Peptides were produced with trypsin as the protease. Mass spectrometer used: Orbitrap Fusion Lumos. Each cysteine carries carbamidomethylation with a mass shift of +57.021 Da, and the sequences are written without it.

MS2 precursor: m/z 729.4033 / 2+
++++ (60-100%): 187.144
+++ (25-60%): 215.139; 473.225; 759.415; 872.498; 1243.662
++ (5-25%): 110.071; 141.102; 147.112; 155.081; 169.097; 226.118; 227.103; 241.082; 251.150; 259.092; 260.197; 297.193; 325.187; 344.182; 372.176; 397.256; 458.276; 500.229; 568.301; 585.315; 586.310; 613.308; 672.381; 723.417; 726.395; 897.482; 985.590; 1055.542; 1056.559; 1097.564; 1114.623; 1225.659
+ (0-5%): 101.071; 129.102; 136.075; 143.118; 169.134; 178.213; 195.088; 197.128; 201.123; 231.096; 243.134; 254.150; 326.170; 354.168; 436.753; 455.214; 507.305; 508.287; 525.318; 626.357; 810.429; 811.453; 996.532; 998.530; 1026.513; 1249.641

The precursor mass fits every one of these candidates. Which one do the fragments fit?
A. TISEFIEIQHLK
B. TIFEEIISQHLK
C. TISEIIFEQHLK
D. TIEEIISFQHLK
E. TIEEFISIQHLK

Option: D; peptide: TIEEIISFQHLK. Matched b and y ions: 6 for A, 6 for B, 6 for C, 15 for D and 10 for E.

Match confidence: 0.99
Labelled peaks: 187.144 is a2 | 872.498 is y7 | 759.415 is y6 | 215.139 is b2 | 1243.662 is y10 | 473.225 is b4 | 985.590 is y8 | 110.071 is Imm-H | 259.092 is int(EE) | 397.256 is y3 | 1114.623 is y9 | 344.182 is b3 | 672.381 is y5 | 372.176 is int(IEE) | 586.310 is b5 | 1225.659 is y10-H2O | 251.150 is int(HL) | 241.082 is int(EE-H2O) | 500.229 is int(SFQH) | 260.197 is y2 | 568.301 is b5-H2O | 147.112 is y1 | 129.102 is y1-H2O | 231.096 is int(EE-CO) | 101.071 is Imm-Q | 326.170 is b3-H2O | 525.318 is y4 | 243.134 is int(IE) | 455.214 is b4-H2O | 436.753 is y7++ | 354.168 is int(IEE-H2O) | 201.123 is int(IS) | 507.305 is y4-H2O | 508.287 is y4-NH3 | 197.128 is b2-H2O